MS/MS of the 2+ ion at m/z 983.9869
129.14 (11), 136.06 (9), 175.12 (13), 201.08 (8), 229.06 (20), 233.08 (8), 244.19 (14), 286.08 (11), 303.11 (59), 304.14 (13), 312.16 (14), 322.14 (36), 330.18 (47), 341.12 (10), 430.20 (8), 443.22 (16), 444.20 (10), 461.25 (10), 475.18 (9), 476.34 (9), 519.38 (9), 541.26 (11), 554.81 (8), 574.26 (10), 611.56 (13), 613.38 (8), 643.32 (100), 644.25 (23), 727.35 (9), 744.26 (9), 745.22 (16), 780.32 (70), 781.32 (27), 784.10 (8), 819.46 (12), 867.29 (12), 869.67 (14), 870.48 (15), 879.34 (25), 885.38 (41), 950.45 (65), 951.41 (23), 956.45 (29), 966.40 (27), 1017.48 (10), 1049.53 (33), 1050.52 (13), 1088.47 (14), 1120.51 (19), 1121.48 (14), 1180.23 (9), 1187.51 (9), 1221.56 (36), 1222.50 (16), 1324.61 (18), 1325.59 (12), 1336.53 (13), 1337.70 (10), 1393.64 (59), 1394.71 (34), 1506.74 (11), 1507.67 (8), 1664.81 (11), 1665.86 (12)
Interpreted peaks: 175.12: y1+; 303.11: y2+; 643.32: y5+; 780.32: y6+; 879.34: y7+; 950.45: y8+; 1049.53: y9+; 1120.51: y10+; 1221.56: y11+; 611.56: y11++; 1336.53: y12+; 1393.64: y13+; 1506.74: y14+; 229.06: b2+; 330.18: b3+; 461.25: b4+; 574.26: b5+; 1017.48: b10+; 1088.47: b11+; 1187.51: b12+; 1324.61: b13+; 1664.81: b16+; 286.08: y2-NH3+; 312.16: b3-H2O+; 443.22: b4-H2O+; 613.38: b6-H2O+; 201.08: a2+; 819.46: y15++ or a8+; 644.25: y5+ isotope; 781.32: y6+ isotope; 951.41: y8+ isotope; 1050.52: y9+ isotope; 1121.48: y10+ isotope; 1222.50: y11+ isotope; 1325.59: b13+ isotope; 1337.70: y12+ isotope; 1394.71: y13+ isotope; 1507.67: y14+ isotope; 1665.86: b16+ isotope
Plausible peptides:
#1 VETMLGDTAVAVHPQDQR 99%
Formula: C82H135N25O29S
Theoretical neutral mass: 1965.9578 Da
Mass error: +0.7 ppm
Share of listed intensity explained: 72%
Backbone bonds with an ion: 14 of 17
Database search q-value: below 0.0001
Precursor neutral mass: 1965.959 Da
Order not shown by the fragments: V1-E2, P14-D16

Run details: The sample was prepared from Xenopus laevis. Sample conditions: material: egg extract; extract: biotinylated H3.3 N-terminal tail peptide pull-down, streptavidin beads. Enzymatic digestion was performed using trypsin. The spectra come from Orbitrap Fusion, and fragmentation was by HCD. Fragment m/z values are accurate only to about 0.5.